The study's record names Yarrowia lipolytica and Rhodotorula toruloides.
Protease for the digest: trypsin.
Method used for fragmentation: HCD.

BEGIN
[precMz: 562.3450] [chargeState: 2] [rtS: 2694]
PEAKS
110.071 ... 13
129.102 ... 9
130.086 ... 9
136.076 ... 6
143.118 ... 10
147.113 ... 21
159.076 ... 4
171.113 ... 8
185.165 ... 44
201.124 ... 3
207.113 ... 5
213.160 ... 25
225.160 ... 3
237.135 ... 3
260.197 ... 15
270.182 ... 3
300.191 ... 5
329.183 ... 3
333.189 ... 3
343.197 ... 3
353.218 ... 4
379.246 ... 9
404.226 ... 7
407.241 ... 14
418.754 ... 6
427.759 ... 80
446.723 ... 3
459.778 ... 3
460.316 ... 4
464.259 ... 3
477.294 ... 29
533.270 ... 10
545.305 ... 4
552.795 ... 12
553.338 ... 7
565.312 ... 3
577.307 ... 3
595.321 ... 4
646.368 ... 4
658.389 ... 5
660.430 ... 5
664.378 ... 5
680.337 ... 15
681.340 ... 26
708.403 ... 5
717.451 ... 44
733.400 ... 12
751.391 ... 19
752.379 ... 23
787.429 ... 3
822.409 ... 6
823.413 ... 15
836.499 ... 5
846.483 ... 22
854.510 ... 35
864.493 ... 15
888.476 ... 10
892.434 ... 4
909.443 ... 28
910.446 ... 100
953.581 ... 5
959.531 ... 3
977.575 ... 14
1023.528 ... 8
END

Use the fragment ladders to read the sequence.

Precursor (2+) at m/z 562.3450: neutral mass 1122.675 Da.

y ladder, starting at 19.018 for water plus a proton, read from the C-terminus:
y1 147.113: +128.095 = K
y2 260.197: +113.084 = L/I
y4 460.316: +200.119 = a gap, perhaps L/I + S, or T + V
y6 660.430: +200.114 = a gap, perhaps L/I + S, or T + V
y7 717.451: +57.021 = G
y8 854.510: +137.059 = H
y9 953.581: +99.071 = V
From: last y ion; to: whole peptide (MH+); difference: 170.10 = a gap, perhaps A + V, or G + L/I

b series, N-terminal residue first, counted from a proton (1.007):
b2 171.113: +170.106 = a gap, perhaps A + V, or G + L/I
b3 270.182: +99.069 = V
b4 407.241: +137.059 = H
b5 464.259: +57.018 = G
b6 565.312: +101.053 = T
b7 664.378: +99.066 = V
b9 864.493: +200.115 = a gap, perhaps L/I + S, or T + V
b10 977.575: +113.082 = L/I
Subtract the last b ion from the whole peptide (MH+, less water): 128.10 = K

Sequence with mass gaps: [170.106 Da]VHGTV[200.115 Da]LK. Read L as L or I.

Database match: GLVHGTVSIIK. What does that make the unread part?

The gap of 170.106 is GL, calculated 170.106.
The gap of 200.115 is SI, calculated 200.116.
Calculated mass 1122.676 Da; observed 1122.675 Da.

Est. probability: 0.99
Peak identities: 427.76 is y8++ | 717.45 is y7 | 854.51 is y8 | 477.29 is y9++ | 846.48 is b9-H2O | 147.11 is y1 | 260.20 is y2 | 864.49 is b9 | 407.24 is b4 | 977.58 is b10 | 110.07 is H immonium | 733.40 is b8-H2O | 143.12 is a2 | 129.10 is y1-H2O | 130.09 is y1-NH3 | 379.25 is a4 | 171.11 is b2 | 553.34 is parent-H2O++ | 418.75 is y8-H2O++ | 660.43 is y6 | 664.38 is b7 | 836.50 is y8-H2O | 953.58 is y9 | 159.08 is int. GT | 646.37 is b7-H2O | 460.32 is y4 | 237.14 is int. VH | 270.18 is b3 | 464.26 is b5 | 201.12 is int. TV | 565.31 is b6
Probable second peptide in the scan: VLSAAFEATGR (2+, m/z 561.30): 213.16 is b2 | 300.19 is b3 | 333.19 is y3 | 404.23 is y4 | 533.27 is y5 | 680.34 is y6 | 822.41 is y8 | 909.44 is y9